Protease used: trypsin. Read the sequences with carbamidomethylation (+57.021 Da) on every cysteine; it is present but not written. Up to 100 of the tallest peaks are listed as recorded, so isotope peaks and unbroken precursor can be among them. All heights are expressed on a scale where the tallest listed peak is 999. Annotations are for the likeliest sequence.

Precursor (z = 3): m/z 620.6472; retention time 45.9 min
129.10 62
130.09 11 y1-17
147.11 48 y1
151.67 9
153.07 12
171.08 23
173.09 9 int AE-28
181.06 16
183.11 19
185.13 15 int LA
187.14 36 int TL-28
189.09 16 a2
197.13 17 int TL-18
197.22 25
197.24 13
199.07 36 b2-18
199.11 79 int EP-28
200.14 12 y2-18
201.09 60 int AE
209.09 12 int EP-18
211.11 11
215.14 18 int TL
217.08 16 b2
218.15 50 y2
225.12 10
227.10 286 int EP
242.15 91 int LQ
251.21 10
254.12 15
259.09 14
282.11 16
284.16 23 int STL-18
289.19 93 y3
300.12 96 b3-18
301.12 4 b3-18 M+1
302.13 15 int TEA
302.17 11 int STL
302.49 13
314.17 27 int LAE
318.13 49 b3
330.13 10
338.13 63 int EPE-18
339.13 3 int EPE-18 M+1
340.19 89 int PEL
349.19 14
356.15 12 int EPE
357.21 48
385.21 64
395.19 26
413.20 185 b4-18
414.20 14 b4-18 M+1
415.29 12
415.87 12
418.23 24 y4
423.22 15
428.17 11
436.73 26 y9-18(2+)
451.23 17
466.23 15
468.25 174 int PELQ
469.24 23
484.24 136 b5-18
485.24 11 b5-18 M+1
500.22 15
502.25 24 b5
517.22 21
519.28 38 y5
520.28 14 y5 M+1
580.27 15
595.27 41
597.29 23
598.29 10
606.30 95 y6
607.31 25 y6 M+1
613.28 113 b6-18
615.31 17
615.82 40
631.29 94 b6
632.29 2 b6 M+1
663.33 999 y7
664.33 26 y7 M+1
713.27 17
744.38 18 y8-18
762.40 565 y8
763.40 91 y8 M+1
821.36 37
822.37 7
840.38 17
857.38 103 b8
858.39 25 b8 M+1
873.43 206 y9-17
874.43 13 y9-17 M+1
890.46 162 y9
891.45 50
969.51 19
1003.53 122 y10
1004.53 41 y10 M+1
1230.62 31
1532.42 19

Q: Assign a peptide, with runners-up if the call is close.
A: ESTLAEPELQVGSTEAAK
Certainty: 99%